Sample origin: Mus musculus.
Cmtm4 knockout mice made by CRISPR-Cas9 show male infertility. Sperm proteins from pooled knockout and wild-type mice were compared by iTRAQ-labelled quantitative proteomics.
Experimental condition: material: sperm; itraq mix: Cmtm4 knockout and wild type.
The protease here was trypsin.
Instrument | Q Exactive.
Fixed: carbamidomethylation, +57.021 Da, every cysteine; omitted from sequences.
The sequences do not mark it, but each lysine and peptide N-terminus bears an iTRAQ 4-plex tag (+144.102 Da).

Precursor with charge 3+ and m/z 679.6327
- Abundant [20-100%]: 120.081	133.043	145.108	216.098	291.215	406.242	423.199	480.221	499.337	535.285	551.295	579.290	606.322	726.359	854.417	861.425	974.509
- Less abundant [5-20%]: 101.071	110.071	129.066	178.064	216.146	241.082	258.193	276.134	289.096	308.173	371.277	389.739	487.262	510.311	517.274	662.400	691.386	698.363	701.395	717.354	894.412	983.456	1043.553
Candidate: YN[Deamidated]GVFQECCQAEDK - 99%
Modified residues: deamidation on N2 | Elemental formula: C80[13C]6H129N21[15N]2O30S2 | Theoretical neutral mass: 2035.8859 Da | Explained intensity: 71% | Backbone bonds with an ion: 12 of 13 | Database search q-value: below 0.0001 | Source protein: Albumin (ALB, P02769) | Species: Bos taurus
Labelled peaks: 579.290 is b4; 291.215 is y1; 120.081 is imm(F); 606.322 is y4; 726.359 is b5; 406.242 is y2; 551.295 is a4; 133.043 is imm(C(cam)); 480.221 is b3; 535.285 is y3; 145.108 is tag ion; 423.199 is b2; 854.417 is b6; 517.274 is y3-18; 717.354 is y5-17; 308.173 is b1; 698.363 is a5; 289.096 is internal-CQ; 983.456 is b7; 276.134 is internal-FQ; 101.071 is imm(Q); 894.412 is y6